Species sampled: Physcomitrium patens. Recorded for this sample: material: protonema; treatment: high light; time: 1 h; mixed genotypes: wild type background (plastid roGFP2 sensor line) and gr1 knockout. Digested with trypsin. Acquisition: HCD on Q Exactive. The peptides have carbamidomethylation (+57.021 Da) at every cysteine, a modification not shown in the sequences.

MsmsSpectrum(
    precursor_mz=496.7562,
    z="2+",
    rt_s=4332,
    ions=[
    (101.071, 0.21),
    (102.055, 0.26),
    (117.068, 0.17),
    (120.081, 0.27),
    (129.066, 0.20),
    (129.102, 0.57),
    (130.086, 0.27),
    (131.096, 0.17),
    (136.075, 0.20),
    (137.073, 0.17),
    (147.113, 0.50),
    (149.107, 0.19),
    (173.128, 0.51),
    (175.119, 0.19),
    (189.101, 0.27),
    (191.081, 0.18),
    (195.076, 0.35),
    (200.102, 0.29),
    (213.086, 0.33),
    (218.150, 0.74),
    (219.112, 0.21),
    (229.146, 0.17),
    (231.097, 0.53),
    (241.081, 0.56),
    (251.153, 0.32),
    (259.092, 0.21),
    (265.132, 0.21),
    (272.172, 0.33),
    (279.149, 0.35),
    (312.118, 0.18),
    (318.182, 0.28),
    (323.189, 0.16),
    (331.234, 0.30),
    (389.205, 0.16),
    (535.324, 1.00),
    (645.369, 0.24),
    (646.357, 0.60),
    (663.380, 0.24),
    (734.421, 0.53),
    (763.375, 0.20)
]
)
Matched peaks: y1 +K = 147.11 | y2 +A = 218.15 | y3 +L = 331.23 | y5 +GF = 535.32 | y6 +Q = 663.38 | y7 +A = 734.42 | b2 +EE = 259.09 | y1-H2O = 129.10 | y1-NH3 = 130.09 | y6-NH3 = 646.36 | b2-H2O = 241.08 | b3-H2O = 312.12 | a1 = 102.06 | a2 = 231.10 | internal AQ = 200.10 | internal GFL = 318.18 | imm Q = 101.07 | imm F = 120.08
First choice: EEAQGFLAK
Chance of being right: 0.99
Modified residues: none | Error: +0.4 ppm | Matched intensity: 59% | Cleavages seen: 6 of 8 | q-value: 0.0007